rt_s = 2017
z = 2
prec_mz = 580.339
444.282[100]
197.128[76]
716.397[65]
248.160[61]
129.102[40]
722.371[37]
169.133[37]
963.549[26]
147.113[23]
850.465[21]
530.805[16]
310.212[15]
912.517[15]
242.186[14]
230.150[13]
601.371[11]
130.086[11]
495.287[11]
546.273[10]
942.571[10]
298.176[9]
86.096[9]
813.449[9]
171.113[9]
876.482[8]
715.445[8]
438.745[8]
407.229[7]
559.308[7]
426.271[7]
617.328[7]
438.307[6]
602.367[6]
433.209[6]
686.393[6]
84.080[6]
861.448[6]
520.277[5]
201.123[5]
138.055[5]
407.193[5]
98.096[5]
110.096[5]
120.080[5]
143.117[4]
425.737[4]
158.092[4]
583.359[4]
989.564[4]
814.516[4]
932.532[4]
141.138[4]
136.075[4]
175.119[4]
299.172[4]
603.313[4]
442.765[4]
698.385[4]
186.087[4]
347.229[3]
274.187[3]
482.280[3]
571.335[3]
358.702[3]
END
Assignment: (+26.02)-VALKYDPVTK
Probability correct: 65%
Neutral mass: 1158.663 Da
Fragment assignments: 84.08: imm. K-NH3 | 86.10: imm. L/I | 98.10: a(1) | 129.10: y(1)-H2O | 130.09: y(1)-NH3 | 136.08: imm. Y | 147.11: y(1) | 169.13: a(2) | 197.13: b(2) | 201.12: internal VT | 230.15: y(2)-H2O | 242.19: internal LK | 248.16: y(2) | 298.18: internal PVT | 310.21: b(3) | 347.23: y(3) | 358.70: b(6)²⁺ | 407.19: internal KYD | 407.23: b(7)²⁺ | 425.74: y(7)²⁺ | 426.27: y(4)-H2O | 438.31: b(4) | 444.28: y(4) | 482.28: y(8)²⁺ | 520.28: internal LKYD | 559.31: y(5) | 571.34: precursor-H2O²⁺ | 583.36: b(5)-H2O | 601.37: b(5) | 698.39: b(6)-H2O | 716.40: b(6) | 722.37: y(6) | 813.45: b(7) | 850.47: y(7) | 912.52: b(8) | 963.55: y(8)

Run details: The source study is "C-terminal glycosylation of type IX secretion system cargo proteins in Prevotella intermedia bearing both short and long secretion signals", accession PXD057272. The sample was taken from Prevotella intermedia ATCC 25611 = DSM 20706. Sample details: strain: ATCC 25611; medium: brain-heart infusion and tryptic soy broth with hemin, vitamin K and cysteine; time: 24 h growth. The proteins underwent trypsin digestion. MS used: Orbitrap Fusion Lumos.